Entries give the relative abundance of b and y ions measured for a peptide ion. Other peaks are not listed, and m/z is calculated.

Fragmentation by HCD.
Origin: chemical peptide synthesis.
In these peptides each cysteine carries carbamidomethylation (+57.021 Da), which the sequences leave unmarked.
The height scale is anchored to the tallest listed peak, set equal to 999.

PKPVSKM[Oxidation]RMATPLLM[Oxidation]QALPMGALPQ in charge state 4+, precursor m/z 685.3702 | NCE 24
1) <p m="147.076" h="183"/> <y1>
2) <p m="226.155" h="60"/> <b2>
3) <p m="244.129" h="999"/> <y2>
4) <p m="357.213" h="31"/> <y3>
5) <p m="485.272" h="18"/> <y5>
6) <p m="485.272" h="18"/> <b13^3+>
7) <p m="522.967" h="28"/> <b14^3+>
8) <p m="571.979" h="57"/> <b15^3+>
9) <p m="614.665" h="126"/> <b16^3+>
10) <p m="622.336" h="16"/> <b11^2+>
11) <p m="638.344" h="218"/> <b17^3+>
12) <p m="676.039" h="81"/> <b18^3+>
13) <p m="713.365" h="186"/> <y7>
14) <p m="727.405" h="63"/> <b13^2+>
15) <p m="771.077" h="82"/> <b21^3+>
16) <p m="783.947" h="170"/> <b14^2+>
17) <p m="784.439" h="143"/> <b7>
18) <p m="794.756" h="182"/> <b22^3+>
19) <p m="826.449" h="42"/> <y8>
20) <p m="832.451" h="77"/> <b23^3+>
21) <p m="857.464" h="46"/> <b15^2+>
22) <p m="897.486" h="37"/> <y9>
23) <p m="921.494" h="66"/> <b16^2+>
24) <p m="957.012" h="97"/> <b17^2+>
25) <p m="1013.554" h="172"/> <b18^2+>
26) <p m="1191.630" h="92"/> <b22^2+>

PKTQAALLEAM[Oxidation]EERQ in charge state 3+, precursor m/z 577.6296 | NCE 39
1) <p m="147.076" h="199"/> <y1>
2) <p m="226.155" h="543"/> <b2>
3) <p m="228.134" h="16"/> <b4^2+>
4) <p m="263.653" h="56"/> <b5^2+>
5) <p m="299.171" h="70"/> <b6^2+>
6) <p m="303.178" h="513"/> <y2>
7) <p m="327.203" h="113"/> <b3>
8) <p m="354.653" h="117"/> <y5^2+>
9) <p m="355.713" h="46"/> <b7^2+>
10) <p m="390.171" h="26"/> <y6^2+>
11) <p m="432.220" h="848"/> <y3>
12) <p m="455.261" h="123"/> <b4>
13) <p m="476.777" h="28"/> <b9^2+>
14) <p m="526.298" h="206"/> <b5>
15) <p m="561.263" h="999"/> <y4>
16) <p m="597.336" h="570"/> <b6>
17) <p m="708.298" h="447"/> <y5>
18) <p m="710.420" h="984"/> <b7>
19) <p m="779.335" h="602"/> <y6>
20) <p m="823.504" h="222"/> <b8>
21) <p m="908.378" h="426"/> <y7>
22) <p m="952.546" h="82"/> <b9>
23) <p m="1021.462" h="107"/> <y8>
24) <p m="1023.583" h="29"/> <b10>
25) <p m="1134.546" h="23"/> <y9>

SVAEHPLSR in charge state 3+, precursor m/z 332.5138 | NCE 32
1) <p m="175.119" h="218"/> <y1>
2) <p m="187.108" h="41"/> <b2>
3) <p m="236.648" h="39"/> <y4^2+>
4) <p m="262.151" h="77"/> <y2>
5) <p m="305.177" h="102"/> <y5^2+>
6) <p m="369.698" h="8"/> <y6^2+>
7) <p m="375.235" h="80"/> <y3>
8) <p m="405.217" h="26"/> <y7^2+>
9) <p m="472.288" h="999"/> <y4>
10) <p m="609.347" h="100"/> <y5>
11) <p m="738.389" h="18"/> <y6>